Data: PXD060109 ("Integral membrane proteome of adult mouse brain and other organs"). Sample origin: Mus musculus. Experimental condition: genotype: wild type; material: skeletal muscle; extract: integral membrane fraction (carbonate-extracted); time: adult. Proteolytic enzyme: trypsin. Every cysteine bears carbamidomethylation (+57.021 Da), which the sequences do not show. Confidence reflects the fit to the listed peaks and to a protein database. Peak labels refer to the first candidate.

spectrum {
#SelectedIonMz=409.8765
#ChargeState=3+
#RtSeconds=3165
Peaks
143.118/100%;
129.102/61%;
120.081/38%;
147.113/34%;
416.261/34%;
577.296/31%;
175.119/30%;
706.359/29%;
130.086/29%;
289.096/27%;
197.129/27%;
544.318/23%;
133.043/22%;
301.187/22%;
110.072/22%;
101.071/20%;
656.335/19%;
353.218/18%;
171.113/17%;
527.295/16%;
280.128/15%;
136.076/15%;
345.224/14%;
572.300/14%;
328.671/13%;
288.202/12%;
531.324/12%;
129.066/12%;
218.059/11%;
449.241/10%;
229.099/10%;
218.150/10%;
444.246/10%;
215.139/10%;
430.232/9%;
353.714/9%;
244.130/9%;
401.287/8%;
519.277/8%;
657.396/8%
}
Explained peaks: y1+ = 147.113 | y2+ = 218.150 | y5+ = 519.277 | y6+ = 656.335 | y6++ = 328.671 | y9++ = 449.241 | b2+ = 171.113 | y1-H2O+ = 129.102 | y1-NH3+ = 130.086 | a2+ = 143.118 | int. CGA = 289.096 | imm H = 110.072 | imm C(cam) = 133.043
Peptide call: GLCGAIHS[Formyl]SVAK
Certainty: about even
Lower-ranked matches: GLCGAIHSS[Formyl]VAK (about even)
Positional isomers that this scan does not fully resolve.
Protein: ATP synthase F(1) complex subunit gamma, mitochondrial (Atp5f1c, Q91VR2)